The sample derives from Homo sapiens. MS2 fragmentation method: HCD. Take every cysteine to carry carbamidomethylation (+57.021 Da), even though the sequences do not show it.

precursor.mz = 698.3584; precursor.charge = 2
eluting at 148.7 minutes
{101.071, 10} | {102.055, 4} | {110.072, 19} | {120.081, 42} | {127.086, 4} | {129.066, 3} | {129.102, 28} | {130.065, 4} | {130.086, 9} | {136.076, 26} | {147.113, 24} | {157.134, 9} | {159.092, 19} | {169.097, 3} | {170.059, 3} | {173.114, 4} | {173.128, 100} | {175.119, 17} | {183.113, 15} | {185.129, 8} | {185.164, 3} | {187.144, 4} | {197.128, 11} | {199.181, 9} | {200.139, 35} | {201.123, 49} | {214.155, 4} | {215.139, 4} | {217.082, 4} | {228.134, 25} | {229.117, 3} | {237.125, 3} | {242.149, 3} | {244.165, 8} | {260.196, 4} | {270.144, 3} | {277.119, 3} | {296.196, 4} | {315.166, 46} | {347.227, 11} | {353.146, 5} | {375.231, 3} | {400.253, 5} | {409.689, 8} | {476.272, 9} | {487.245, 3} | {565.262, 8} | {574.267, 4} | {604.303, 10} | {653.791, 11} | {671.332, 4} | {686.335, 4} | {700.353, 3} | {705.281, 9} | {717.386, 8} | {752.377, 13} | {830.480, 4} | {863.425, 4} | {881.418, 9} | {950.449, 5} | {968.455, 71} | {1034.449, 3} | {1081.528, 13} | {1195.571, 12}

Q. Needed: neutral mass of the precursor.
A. 1394.702 Da [(m/z − 1.00728) × 2].

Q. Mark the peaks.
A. 147.113 [y1], 260.196 [y2], 347.227 [y3], 476.272 [y4], 752.377 [y6], 881.418 [y7], 968.455 [y8], 1081.528 [y9], 1195.571 [y10], 201.123 [b2], 315.166 [b3], 129.102 [y1-18], 130.086 [y1-17], 863.425 [y7-18], 950.449 [y8-18], 183.113 [b2-18], 173.128 [a2], 200.139 [internal LN-28], 217.082 [internal SE], 228.134 [internal LN], 277.119 [internal EF], 102.055 [Imm-E], 120.081 [Imm-F]

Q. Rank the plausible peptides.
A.
1. SLNISEFEESIK - near certain

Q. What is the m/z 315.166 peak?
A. The ion b3 gives the peak at m/z 315.166; it corresponds to the first 3 residues (SLN), charge 1+.